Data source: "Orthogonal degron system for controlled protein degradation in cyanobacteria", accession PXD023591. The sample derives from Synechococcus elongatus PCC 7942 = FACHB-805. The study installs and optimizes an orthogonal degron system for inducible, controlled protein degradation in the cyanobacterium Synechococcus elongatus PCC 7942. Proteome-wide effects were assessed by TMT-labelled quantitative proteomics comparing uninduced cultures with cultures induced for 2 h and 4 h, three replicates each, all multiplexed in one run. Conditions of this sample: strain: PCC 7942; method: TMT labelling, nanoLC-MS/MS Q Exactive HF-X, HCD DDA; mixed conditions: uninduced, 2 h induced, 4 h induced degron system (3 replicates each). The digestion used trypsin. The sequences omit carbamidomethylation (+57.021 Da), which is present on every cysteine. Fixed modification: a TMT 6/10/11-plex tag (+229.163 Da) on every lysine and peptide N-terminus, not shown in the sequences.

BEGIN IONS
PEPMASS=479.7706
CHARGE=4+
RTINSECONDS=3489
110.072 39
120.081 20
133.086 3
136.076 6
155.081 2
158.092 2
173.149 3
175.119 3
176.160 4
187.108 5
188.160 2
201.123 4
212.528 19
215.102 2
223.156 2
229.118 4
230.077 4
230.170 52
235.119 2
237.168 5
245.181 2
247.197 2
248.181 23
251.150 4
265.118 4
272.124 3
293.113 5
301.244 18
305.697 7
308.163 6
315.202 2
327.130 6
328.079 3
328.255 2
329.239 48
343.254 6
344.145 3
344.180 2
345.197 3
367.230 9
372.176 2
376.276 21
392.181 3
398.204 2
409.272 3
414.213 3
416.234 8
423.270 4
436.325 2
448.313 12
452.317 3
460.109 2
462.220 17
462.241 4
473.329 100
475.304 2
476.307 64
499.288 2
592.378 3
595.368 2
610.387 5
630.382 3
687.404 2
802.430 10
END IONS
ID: VFPGGDVEYLHPK (confidence 0.99)
Modifications: only the fixed ones
Mass error: -4.0 ppm
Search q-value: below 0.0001
Protein: Photosystem I reaction center subunit II (Synpcc7942_1002, Q31PI7)
Residues: 89-101
Species: Synechococcus elongatus
Neutral mass: 1915.053 Da
Order taken from the database: P3-G4, V7-L10
Fragment annotation: 110.072 = imm. H, 120.081 = imm. F, 136.076 = imm. Y, 155.081 = internal PG, 187.108 = internal DV-CO, 201.123 = internal VE-CO, 215.102 = internal DV, 223.156 = internal LH-CO, 229.118 = internal VE, 230.077 = internal GGD, 230.170 = tag ion, 235.119 = internal HP, 237.168 = y2++, 251.150 = internal LH, 265.118 = internal EY-CO, 272.124 = internal GDV, 293.113 = internal EY, 301.244 = a1, 305.697 = y3++, 327.130 = internal PGGD, 329.239 = b1, 344.145 = internal DVE, 376.276 = y1, 392.181 = internal VEY, 414.213 = internal YLH, 448.313 = a2, 473.329 = y2, 476.307 = b2, 499.288 = y6-H2O++, 592.378 = y3-H2O, 610.387 = y3, 630.382 = b4, 687.404 = b5, 802.430 = b6